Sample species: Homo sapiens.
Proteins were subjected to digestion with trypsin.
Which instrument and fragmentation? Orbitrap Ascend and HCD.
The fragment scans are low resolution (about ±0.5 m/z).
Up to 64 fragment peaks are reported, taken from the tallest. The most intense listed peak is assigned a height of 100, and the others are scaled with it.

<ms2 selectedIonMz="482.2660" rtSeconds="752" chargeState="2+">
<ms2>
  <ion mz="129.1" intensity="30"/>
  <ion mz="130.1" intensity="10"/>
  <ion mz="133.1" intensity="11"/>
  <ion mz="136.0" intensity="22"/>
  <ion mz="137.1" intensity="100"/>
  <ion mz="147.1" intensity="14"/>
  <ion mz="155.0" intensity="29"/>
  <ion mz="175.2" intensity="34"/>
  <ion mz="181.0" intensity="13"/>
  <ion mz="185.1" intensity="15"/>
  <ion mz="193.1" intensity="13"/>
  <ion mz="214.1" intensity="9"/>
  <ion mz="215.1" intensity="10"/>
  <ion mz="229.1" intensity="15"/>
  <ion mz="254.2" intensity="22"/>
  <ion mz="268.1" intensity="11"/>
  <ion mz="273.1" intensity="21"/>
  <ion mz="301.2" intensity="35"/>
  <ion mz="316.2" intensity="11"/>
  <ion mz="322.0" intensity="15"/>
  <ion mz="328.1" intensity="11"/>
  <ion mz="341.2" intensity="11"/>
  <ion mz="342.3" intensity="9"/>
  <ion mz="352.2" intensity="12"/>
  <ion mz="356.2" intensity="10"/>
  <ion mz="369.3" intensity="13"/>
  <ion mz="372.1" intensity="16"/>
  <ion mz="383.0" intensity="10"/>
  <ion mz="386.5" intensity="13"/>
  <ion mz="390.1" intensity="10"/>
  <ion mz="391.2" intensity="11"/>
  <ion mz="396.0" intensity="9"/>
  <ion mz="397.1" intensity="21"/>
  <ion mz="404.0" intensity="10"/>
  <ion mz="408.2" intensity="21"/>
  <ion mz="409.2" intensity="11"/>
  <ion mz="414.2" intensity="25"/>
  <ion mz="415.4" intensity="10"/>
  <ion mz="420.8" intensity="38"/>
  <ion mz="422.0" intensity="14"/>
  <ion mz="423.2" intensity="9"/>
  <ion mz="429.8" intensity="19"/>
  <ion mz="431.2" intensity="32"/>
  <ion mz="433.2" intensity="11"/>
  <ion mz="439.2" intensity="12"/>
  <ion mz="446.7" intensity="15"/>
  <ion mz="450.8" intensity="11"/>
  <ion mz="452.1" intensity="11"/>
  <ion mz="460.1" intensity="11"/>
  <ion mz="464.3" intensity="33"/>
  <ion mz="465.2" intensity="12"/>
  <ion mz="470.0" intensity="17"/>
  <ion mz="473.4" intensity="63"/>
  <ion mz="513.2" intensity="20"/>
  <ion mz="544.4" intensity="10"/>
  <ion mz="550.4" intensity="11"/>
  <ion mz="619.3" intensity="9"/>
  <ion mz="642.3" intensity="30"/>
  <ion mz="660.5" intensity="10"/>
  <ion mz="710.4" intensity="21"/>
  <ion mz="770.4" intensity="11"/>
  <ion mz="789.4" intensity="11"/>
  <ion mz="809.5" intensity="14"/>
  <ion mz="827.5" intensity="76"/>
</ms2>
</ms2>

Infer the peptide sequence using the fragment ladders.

The precursor m/z of 482.2660 at charge 2+ translates to a neutral mass of 962.517 Da.

y ladder, read from the C-terminal end, beginning with water plus a proton (19.018):
y 155.0: +136.0 = unidentified residues
y 254.2: +99.2 = V
y 414.2: +160.0 = C(+57.02)
y 513.2: +99.0 = V
y 642.3: +129.1 = E
y 770.4: +128.1 = K/Q
y 827.5: +57.1 = G
Whole peptide (MH+) minus the last y ion: 136.0 = unidentified residues

b ladder, starting at 1.007 for a proton, read from the N-terminus:
b 550.4: +549.4 = unidentified residues
b 710.4: +160.0 = C(+57.02)
Going from the last b ion to the whole peptide (MH+ minus water): 235.1 = unidentified residues

These singly charged ions give only part of the sequence: <136.0>G(K/Q)EVC[Carbamidomethyl]V<136.0>.

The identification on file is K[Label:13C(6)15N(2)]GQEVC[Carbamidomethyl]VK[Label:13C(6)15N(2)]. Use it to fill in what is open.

- K[Label:13C(6)15N(2)]: calculated 136.109, observed 136.0
- K[Label:13C(6)15N(2)]: calculated 136.109, observed 136.0
Calculated mass 962.519 Da; observed 962.517 Da.

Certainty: 0.99
What each peak is:
  137.1 y1-H2O
  827.5 y7
  473.4 p-H2O^2
  642.3 y5
  155.0 y1
  414.2 y3
  254.2 y2
  710.4 b6
  513.2 y4
  433.2 b4-H2O
  770.4 y6
  550.4 b5
  415.4 y3+i